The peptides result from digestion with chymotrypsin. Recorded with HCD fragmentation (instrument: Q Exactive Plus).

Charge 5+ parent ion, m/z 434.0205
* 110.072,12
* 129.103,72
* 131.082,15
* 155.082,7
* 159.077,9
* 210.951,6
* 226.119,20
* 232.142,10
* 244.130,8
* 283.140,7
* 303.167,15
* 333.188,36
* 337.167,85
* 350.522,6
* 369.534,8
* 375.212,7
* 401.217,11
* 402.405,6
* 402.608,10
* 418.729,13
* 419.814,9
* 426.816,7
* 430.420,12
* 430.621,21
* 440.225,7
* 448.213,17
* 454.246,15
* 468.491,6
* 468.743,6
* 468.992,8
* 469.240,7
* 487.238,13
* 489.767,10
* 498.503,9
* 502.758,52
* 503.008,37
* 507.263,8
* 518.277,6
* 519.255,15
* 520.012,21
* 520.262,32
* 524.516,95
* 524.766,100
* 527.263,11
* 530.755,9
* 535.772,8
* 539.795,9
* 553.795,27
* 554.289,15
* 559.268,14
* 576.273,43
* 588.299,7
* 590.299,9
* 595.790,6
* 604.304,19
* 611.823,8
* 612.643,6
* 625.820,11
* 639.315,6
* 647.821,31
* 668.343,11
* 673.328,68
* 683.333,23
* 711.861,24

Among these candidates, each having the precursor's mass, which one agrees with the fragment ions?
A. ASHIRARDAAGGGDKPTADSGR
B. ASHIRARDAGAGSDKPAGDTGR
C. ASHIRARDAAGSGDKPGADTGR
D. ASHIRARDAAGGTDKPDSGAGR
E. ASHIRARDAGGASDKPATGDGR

Answer: C
Per candidate, the matched b and y ions number 10 for A, 17 for B, 20 for C, 10 for D and 13 for E.

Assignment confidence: 99%
Identified fragments: immonium H (110.072); a2+ (131.082); int(PG) (155.082); b2+ (159.077); int(PGA) (226.119); y2+ (232.142); int(DK) (244.130); b8+++ (303.167); y3+ (333.188); y7++ (337.167); b10+++ (350.522); b11+++ (369.534); y8++ (401.217); y20^5 (402.405); y20^5 13C (402.608); y21^5 (419.814); precursor-H2O^5 (430.420); precursor-NH3^5 (430.621); y4+ (448.213); b8++ (454.246); y10++ (487.238); b9++ (489.767); y5+ (519.255); y11++ (530.755); b11++ (553.795); y12++ (559.268); y6+ (576.273); b12-H2O++ (588.299); b13++ (625.820); y7+ (673.328); b14++ (683.333)